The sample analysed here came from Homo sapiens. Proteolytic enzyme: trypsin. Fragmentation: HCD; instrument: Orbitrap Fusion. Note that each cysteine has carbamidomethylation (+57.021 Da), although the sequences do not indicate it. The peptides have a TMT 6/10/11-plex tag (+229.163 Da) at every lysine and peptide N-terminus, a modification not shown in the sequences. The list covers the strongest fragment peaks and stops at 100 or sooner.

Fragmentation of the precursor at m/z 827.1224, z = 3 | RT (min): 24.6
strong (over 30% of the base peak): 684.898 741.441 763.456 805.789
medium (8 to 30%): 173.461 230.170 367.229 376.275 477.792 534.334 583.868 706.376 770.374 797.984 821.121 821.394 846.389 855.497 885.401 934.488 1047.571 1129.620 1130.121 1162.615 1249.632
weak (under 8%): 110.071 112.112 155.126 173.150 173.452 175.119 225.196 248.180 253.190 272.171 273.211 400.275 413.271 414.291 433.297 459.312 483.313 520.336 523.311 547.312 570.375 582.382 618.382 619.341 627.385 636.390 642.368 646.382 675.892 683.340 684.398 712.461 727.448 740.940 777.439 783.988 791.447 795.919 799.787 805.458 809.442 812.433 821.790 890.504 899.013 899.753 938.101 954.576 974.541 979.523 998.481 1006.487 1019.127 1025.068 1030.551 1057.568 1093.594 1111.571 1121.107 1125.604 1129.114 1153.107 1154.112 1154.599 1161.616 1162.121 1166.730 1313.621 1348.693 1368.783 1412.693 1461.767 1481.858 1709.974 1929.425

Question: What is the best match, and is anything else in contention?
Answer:
  HTKEIVSDLIDSCM[Oxidation]K: 99%

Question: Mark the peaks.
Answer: 805.789 = precursor-CH4SO(3+), 684.898 = b8(2+), 741.441 = b9(2+), 855.497 = b11(2+), 230.170 = cleaved tag, 706.376 = y4-CH4SO, 885.401 = y5, 534.334 = b5(2+), 477.792 = b4(2+), 583.868 = b6(2+), 797.984 = b10(2+), 376.275 = y1, 934.488 = y6-CH4SO, 770.374 = y4, 821.121 = precursor-H2O(3+), 1249.632 = y9-CH4SO, 1047.571 = y7-CH4SO, 367.229 = b1, 1111.571 = y7, 627.385 = b7(2+), 459.312 = y2-CH4SO, 998.481 = y6, 1368.783 = b8, 619.341 = y3-CH4SO, 618.382 = b7-H2O(2+), 1313.621 = y9, 413.271 = b3(2+), 523.311 = y2, 1166.730 = b6, 899.013 = b12(2+), 1481.858 = b9, 890.504 = b12-NH3(2+), 1412.693 = y10, 683.340 = y3, 1348.693 = y10-CH4SO, 675.892 = b8-H2O(2+), 1709.974 = b11, 954.576 = b4, 110.071 = imm(H)

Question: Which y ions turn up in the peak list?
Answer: y1, y2, y3, y4, y5, y6, y7, y9 and y10.

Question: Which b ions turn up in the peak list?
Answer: b1, b3, b4, b5, b6, b7, b8, b9, b10, b11 and b12.

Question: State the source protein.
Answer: A-kinase anchor protein 4 (AKAP4, Q5JQC9), residues 374 to 388.

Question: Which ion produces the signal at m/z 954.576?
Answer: You are looking at b4 at m/z 954.576, which corresponds to the first 4 residues (HTKE), charge 1+.